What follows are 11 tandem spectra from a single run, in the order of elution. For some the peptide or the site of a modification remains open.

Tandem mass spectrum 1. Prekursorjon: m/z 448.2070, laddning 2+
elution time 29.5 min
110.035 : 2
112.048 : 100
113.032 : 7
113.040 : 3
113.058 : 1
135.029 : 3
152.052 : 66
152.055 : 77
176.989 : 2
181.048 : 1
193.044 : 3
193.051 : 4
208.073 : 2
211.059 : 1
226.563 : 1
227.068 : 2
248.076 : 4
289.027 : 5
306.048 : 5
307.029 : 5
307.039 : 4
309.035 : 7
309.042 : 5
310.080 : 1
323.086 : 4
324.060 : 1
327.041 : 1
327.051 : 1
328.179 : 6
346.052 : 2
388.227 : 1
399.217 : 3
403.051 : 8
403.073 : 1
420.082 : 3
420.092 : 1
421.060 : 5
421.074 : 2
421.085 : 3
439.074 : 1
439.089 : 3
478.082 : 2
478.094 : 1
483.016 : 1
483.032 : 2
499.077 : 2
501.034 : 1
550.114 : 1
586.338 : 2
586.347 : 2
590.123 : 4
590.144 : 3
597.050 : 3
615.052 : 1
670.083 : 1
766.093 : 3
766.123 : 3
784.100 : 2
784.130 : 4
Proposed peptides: no peptide assigned

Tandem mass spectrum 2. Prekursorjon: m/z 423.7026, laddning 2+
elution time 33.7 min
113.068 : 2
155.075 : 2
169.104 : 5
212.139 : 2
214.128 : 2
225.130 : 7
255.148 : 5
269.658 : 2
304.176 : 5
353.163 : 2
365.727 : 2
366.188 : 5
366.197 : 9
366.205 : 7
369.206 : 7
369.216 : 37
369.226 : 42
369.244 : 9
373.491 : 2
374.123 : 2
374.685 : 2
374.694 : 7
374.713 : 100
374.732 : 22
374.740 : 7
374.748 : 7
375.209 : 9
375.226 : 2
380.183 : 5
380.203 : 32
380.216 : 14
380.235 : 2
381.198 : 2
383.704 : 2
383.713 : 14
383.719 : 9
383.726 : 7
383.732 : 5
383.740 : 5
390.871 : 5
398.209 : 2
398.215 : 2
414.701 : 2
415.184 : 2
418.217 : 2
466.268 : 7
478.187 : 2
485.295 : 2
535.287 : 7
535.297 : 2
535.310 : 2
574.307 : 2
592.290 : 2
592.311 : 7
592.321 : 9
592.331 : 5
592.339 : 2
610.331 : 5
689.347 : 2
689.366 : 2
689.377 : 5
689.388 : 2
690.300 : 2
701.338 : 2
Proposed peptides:
#1 RGPS(+79.97)PPR [uncertain, 50%]
Fragment matches:
b2: 214.128
y2-NH3: 255.148
y3: 369.226
parent-H3PO4^2: 374.713
b4-H3PO4: 380.203
parent-H2O^2: 414.701
parent-NH3^2: 415.184
b4: 478.187
y5-H3PO4: 535.297
b6-H3PO4: 574.307
y6-H3PO4: 592.321
y6: 690.300

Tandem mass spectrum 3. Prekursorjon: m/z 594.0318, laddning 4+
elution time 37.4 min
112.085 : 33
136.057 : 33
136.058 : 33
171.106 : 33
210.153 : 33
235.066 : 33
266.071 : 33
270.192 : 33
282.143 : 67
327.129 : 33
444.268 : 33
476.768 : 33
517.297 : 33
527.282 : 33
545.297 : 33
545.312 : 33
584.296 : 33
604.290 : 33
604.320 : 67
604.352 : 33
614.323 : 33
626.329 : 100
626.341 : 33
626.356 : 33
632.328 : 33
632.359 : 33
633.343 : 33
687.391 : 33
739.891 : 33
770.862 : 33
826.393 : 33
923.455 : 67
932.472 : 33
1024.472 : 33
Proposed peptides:
#1 RLSSTSM(+15.99)SGTPTT(+79.97)PARPTSGER [outside chance, 25%]
#2 RLSSTSM(+15.99)SGTPTTPARPTS(+79.97)GER [outside chance, 15%]
#3 RLSSTSM(+15.99)SGTPTTPARPT(+79.97)SGER [outside chance, 5%]
#4 RLSSTSM(+15.99)SGTPT(+79.97)TPARPTSGER [outside chance, 5%]
The peaks do not settle the modification site.
Fragment matches for the leading candidate:
b2: 270.192
y10-H3PO4^2: 527.282
b5: 545.297
b6-H2O: 614.323
y12-H3PO4^2: 626.329
b6: 632.328
b10: 1024.472

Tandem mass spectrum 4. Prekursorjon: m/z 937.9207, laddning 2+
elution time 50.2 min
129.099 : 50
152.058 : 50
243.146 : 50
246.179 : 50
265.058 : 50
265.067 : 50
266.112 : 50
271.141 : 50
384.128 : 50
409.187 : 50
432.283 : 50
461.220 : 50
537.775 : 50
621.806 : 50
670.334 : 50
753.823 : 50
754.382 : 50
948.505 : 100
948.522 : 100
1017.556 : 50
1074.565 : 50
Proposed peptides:
#1 GGGVPS(+79.97)PAGS(+79.97)PSGTSSVSVK [uncertain, 45%]
Fragment matches:
a4: 243.146
y2: 246.179
b4: 271.141
y4: 432.283
y12-H3PO4^2: 537.775
y10: 948.505

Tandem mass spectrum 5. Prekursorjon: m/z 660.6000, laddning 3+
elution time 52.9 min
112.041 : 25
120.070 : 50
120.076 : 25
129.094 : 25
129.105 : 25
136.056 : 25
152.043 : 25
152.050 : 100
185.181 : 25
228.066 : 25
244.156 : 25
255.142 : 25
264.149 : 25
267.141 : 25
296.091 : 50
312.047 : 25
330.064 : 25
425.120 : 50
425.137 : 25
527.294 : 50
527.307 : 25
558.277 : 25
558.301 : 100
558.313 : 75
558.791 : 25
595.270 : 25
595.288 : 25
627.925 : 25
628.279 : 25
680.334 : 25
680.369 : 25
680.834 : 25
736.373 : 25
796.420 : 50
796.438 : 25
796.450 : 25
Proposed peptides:
#1 (+42.01)-S(+79.97)DS(+79.97)EEDYRPTAPSAPR [uncertain, 50%]
Fragment matches:
y2-NH3: 255.142
y5^2: 264.149
y5: 527.294
y10^2: 558.301
parent-H3PO4^3: 627.925
y12^2: 680.334
y12^2 M+1: 680.834
y8: 796.438

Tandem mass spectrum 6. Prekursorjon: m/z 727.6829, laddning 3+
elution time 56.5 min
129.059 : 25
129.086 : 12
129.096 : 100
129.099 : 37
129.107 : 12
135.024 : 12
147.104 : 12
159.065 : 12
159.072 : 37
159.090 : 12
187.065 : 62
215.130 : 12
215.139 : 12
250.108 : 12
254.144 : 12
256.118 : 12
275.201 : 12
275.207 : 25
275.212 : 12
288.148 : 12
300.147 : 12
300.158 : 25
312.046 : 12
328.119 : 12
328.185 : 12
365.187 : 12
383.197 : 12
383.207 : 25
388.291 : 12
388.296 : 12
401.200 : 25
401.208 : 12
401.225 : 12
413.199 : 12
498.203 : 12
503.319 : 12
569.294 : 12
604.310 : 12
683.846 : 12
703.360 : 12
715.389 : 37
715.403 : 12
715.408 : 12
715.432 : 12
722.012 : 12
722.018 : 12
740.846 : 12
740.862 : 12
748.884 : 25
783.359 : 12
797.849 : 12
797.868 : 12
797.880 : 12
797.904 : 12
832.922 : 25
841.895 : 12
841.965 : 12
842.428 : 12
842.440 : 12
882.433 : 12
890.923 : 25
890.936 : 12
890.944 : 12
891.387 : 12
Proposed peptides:
#1 DALTWNDERPST(+79.97)PDDIKK [uncertain, 50%]
#2 DALTWNDERPS(+79.97)TPDDIKK [outside chance, 20%]
The peaks do not settle the modification site.
Fragment matches for the leading candidate:
imm W: 159.090
y2: 275.207
b3: 300.158
b4-H2O: 383.197
y3: 388.291
b4: 401.200
y4: 503.319
y6: 715.403
y12^2: 740.846
y13-H3PO4^2: 748.884
y13^2: 797.868
y14-H3PO4^2: 841.895

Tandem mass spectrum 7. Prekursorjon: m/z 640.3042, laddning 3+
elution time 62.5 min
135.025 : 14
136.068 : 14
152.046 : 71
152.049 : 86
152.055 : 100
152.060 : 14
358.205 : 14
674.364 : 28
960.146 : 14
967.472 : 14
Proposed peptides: no peptide assigned

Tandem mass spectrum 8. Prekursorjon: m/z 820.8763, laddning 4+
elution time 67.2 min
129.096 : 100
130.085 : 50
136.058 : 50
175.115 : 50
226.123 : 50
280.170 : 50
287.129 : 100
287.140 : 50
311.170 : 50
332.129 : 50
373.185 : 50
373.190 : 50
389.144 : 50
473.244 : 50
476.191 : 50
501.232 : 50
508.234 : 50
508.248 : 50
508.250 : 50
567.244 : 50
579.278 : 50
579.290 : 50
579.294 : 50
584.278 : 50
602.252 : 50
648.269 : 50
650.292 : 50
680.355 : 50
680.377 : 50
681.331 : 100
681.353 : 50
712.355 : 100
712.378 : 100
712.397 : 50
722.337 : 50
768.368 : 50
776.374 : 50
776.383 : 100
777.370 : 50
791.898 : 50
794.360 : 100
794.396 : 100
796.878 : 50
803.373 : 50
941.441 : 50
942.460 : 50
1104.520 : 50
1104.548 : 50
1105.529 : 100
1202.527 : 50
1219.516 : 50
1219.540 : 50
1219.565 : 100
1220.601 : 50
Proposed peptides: not identified

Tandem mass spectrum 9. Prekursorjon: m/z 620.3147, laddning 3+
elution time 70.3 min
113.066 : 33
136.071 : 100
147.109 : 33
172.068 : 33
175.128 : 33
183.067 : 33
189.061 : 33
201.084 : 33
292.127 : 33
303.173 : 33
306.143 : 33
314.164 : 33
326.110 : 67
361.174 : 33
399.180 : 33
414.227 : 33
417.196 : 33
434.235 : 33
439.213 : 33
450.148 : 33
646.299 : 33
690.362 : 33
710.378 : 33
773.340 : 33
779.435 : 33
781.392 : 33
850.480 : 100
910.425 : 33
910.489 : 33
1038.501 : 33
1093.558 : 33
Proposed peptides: no reliable match

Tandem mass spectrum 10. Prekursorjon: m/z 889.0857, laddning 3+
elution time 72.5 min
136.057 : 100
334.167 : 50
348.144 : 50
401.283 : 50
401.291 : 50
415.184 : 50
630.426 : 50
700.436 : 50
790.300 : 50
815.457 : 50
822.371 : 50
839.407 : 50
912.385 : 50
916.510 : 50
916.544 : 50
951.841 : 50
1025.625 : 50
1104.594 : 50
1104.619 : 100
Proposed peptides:
#1 SKESNEDEGEGEGGGVSTTDALDLLR [uncertain, 60%]
Fragment matches:
y3: 401.283
b4-NH3: 415.184
y6: 700.436
y7: 815.457
y8: 916.510
y10: 1104.594

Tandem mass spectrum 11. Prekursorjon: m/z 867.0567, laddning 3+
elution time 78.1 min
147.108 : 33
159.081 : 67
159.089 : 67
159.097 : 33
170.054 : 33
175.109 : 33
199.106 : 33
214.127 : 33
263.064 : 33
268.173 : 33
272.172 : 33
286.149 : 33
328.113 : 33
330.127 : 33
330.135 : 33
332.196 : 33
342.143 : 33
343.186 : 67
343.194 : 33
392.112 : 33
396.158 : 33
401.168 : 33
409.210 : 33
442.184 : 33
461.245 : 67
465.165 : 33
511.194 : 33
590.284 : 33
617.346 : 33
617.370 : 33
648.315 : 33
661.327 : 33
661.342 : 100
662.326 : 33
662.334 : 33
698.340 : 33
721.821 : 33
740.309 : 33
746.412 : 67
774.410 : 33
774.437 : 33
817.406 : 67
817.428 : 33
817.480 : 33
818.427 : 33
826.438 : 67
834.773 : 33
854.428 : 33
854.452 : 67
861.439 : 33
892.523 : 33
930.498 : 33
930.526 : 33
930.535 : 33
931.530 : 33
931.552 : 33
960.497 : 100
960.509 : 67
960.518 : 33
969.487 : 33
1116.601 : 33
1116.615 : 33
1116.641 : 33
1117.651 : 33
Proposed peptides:
#1 RWPEDGINT(+79.97)EDM(+15.99)VWLAEEANK [probable, 90%]
Precursor mass error: +14.8 ppm; Protein match: Uncharacterized protein (CHLRE_06g300550v5, A0A2K3DQY7); Stretches of unproven order: R1-W2, P3-I7, N8-V13, A19-K21
Fragment matches:
imm W: 159.097
y3: 332.196
b2: 343.186
y4: 461.245
y5: 590.284
y6: 661.327
b12-H3PO4^2: 721.821
y7: 774.410
b7: 854.428
y8: 960.497

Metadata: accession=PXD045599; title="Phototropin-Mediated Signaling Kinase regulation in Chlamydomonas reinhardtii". The sample was sourced from Chlamydomonas reinhardtii. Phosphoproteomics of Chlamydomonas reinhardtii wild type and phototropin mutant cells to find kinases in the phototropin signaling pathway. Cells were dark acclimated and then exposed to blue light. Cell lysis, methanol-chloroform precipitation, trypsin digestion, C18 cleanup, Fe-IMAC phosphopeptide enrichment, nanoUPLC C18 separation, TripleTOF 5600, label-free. Digestion: trypsin. Spectrometer: TripleTOF 5600.